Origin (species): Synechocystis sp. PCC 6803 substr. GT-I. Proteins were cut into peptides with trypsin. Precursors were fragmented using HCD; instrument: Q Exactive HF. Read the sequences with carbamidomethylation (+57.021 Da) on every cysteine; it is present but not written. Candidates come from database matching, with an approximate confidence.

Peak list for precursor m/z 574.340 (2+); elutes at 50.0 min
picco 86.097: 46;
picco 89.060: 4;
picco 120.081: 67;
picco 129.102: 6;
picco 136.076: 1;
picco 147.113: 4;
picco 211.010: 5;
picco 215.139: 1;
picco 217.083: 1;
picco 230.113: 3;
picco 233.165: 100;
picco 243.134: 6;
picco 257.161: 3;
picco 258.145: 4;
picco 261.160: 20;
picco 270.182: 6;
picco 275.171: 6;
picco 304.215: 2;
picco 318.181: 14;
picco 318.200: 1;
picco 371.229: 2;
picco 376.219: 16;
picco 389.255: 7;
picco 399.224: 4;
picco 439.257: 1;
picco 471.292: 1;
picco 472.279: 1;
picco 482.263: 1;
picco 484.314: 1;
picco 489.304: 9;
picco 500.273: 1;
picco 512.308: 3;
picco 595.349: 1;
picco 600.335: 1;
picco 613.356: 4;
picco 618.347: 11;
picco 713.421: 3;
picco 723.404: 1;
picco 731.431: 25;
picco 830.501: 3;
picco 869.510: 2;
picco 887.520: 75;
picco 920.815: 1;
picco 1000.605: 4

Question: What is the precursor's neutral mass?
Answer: Taking the proton mass 1.00728 off the m/z and then multiplying by 2 gives 1146.665 Da.

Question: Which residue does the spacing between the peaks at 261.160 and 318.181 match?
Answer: With a residue mass of 57.021, glycine (G) matches the gap of 57.021.

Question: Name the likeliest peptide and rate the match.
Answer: FIGVLELTQK (high, 99%)

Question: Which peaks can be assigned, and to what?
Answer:
- 86.097: imm. L/I
- 120.081: imm. F
- 129.102: y1-18
- 147.113: y1
- 215.139: internal-LT
- 230.113: internal-TQ
- 233.165: a2
- 243.134: internal-LE
- 257.161: y2-18
- 258.145: y2-17
- 261.160: b2
- 270.182: internal-IGV
- 275.171: y2
- 318.181: b3
- 376.219: y3
- 399.224: internal-GVLE
- 471.292: y4-18
- 472.279: y4-17
- 489.304: y4
- 600.335: y5-18
- 618.347: y5
- 713.421: y6-18
- 731.431: y6
- 830.501: y7
- 869.510: y8-18
- 887.520: y8
- 1000.605: y9

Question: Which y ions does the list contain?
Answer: y1, y2, y3, y4, y5, y6, y7, y8 and y9.

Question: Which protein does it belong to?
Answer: Sulfate adenylyltransferase (sat, P74241), residues 114 to 123.

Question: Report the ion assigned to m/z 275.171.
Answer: m/z 275.171 corresponds to y2, i.e. the last 2 residues (QK), charge 1+.

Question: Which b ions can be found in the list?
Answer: b2 and b3.